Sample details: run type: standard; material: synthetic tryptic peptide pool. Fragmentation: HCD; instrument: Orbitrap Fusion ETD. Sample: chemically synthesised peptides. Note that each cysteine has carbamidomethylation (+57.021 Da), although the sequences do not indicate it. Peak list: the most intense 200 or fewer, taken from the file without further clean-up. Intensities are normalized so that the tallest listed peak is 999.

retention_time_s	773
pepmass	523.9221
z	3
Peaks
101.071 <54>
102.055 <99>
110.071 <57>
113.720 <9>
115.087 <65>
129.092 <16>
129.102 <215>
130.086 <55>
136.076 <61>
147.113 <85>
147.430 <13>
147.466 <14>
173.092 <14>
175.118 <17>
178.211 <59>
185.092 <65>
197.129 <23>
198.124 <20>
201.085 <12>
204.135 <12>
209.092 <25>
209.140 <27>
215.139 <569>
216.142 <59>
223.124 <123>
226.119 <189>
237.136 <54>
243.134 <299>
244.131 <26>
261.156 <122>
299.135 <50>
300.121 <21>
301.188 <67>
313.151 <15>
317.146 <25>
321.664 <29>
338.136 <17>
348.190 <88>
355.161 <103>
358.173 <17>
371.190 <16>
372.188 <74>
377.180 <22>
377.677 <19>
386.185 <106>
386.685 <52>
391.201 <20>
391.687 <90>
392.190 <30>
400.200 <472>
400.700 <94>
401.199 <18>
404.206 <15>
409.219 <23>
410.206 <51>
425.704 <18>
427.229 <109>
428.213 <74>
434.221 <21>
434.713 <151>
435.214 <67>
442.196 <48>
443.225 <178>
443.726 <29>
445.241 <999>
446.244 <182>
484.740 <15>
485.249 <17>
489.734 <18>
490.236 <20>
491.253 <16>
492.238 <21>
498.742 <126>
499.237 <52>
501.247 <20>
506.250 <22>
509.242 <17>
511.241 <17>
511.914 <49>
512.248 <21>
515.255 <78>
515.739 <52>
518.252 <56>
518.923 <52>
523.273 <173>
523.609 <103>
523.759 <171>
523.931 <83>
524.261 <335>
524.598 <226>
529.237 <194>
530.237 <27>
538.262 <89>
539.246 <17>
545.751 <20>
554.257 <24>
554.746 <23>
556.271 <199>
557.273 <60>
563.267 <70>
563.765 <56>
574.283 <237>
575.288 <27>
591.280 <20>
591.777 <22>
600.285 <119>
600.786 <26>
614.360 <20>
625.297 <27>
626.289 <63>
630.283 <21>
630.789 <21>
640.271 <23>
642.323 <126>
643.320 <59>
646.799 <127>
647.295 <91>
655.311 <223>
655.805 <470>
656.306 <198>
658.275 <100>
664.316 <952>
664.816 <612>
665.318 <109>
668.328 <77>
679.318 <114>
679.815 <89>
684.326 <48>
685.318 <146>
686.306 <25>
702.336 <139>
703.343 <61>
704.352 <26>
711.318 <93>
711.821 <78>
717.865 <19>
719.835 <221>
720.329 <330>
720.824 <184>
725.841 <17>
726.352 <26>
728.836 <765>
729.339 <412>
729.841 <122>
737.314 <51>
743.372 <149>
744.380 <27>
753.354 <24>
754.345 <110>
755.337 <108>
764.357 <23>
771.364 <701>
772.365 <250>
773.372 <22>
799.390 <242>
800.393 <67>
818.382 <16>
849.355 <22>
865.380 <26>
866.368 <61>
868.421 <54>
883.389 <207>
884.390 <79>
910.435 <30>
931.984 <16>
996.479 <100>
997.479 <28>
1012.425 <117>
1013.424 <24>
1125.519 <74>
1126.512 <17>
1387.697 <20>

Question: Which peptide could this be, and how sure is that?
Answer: LEQRDEPQEPSNK (very strong)

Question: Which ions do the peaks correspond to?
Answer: 101.07 -> imm(Q), 102.06 -> imm(E), 129.10 -> y1-H2O, 130.09 -> y1-NH3, 147.11 -> y1, 185.09 -> int PS, 198.12 -> int PQ-CO, 215.14 -> a2, 216.14 -> a2 isotope, 223.12 -> y4^2, 226.12 -> int PQ, 243.13 -> b2, 244.13 -> y2-NH3, 261.16 -> y2, 299.14 -> int PSN, 313.15 -> b5-NH3^2, 321.66 -> b5^2, 348.19 -> y3, 355.16 -> int EPQ, 371.19 -> b3, 377.18 -> b6-H2O^2, 377.68 -> b6-H2O^2 isotope, 386.19 -> b6^2, 386.69 -> b6^2 isotope, 391.20 -> y7-H2O^2, 391.69 -> y7-NH3^2, 392.19 -> y7-NH3^2 isotope, 400.20 -> y7^2, 400.70 -> y7^2 isotope, 401.20 -> y7^2 2nd isotope, 425.70 -> b7-H2O^2, 427.23 -> y4-H2O, 428.21 -> y4-NH3, 434.71 -> b7^2, 435.21 -> b7^2 isotope, 442.20 -> int QEPS, 445.24 -> y4, 446.24 -> y4 isotope, 489.73 -> b8-H2O^2, 490.24 -> b8-H2O^2 isotope, 498.74 -> b8^2, 499.24 -> b8^2 isotope, 518.25 -> precursor-NH3^3, 529.24 -> int EQRD, 530.24 -> int EQRD isotope, 539.25 -> int PQEPS, 554.26 -> b9-H2O^2, 554.75 -> b9-NH3^2, 556.27 -> y5-H2O, 557.27 -> y5-H2O isotope, 563.27 -> b9^2, 563.77 -> b9^2 isotope, 574.28 -> y5, 575.29 -> y5 isotope, 591.28 -> y10-H2O^2, 591.78 -> y10-NH3^2, 600.29 -> y10^2, 600.79 -> y10^2 isotope, 625.30 -> b5-NH3, 642.32 -> b5, 643.32 -> b5 isotope, 646.80 -> b11-NH3^2, 647.30 -> b11-NH3^2 isotope, 655.31 -> b11^2, 655.81 -> y11-NH3^2, 656.31 -> y11-NH3^2 isotope, 664.32 -> y11^2, 664.82 -> y11^2 isotope, 665.32 -> y11^2 2nd isotope, 684.33 -> y6-H2O, 685.32 -> y6-NH3, 702.34 -> y6, 703.34 -> y6 isotope, 704.35 -> y6 2nd isotope, 719.84 -> y12-H2O^2, 720.33 -> y12-NH3^2, 720.82 -> y12-NH3^2 isotope, 728.84 -> y12^2, 729.34 -> y12^2 isotope, 729.84 -> y12^2 2nd isotope, 743.37 -> a6, 744.38 -> a6 isotope, 753.35 -> b6-H2O, 754.35 -> b6-NH3, 755.34 -> b6-NH3 isotope, 771.36 -> b6, 772.37 -> b6 isotope, 773.37 -> b6 2nd isotope, 799.39 -> y7, 800.39 -> y7 isotope, 868.42 -> b7, 910.44 -> y8-H2O, 996.48 -> b8, 997.48 -> b8 isotope, 1125.52 -> b9, 1126.51 -> b9 isotope

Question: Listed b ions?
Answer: b2, b3, b5, b6, b7, b8, b9 and b11.

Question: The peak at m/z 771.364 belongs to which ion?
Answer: m/z 771.364: b6, the first 6 residues (LEQRDE), charge 1+.

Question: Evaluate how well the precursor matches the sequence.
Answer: Theoretical m/z = 523.9216, thus error = +0.9 ppm.

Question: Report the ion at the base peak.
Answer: m/z 445.241 is labelled y4, which refers to the last 4 residues (PSNK), charge 1+.